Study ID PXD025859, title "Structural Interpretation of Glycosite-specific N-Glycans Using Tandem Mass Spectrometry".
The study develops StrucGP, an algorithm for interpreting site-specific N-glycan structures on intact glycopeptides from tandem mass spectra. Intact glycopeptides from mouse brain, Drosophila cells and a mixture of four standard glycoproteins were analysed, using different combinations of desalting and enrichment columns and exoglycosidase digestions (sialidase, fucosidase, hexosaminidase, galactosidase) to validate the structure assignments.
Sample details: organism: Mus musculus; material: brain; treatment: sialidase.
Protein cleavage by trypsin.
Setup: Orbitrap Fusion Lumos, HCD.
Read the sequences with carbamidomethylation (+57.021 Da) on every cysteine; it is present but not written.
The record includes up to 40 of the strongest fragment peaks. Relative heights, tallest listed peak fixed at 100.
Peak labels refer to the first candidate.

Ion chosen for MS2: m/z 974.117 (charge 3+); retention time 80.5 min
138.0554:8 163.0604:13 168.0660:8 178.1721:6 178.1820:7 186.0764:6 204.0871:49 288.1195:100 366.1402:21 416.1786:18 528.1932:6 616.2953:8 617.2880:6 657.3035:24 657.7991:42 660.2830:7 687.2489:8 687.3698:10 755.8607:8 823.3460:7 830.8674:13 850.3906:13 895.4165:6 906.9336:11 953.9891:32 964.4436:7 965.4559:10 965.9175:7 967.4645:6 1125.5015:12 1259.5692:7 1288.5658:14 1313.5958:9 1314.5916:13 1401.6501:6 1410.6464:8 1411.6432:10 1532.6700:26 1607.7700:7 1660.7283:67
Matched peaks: none
Peptide candidates: no peptide assigned
Measured neutral mass: 2919.329 Da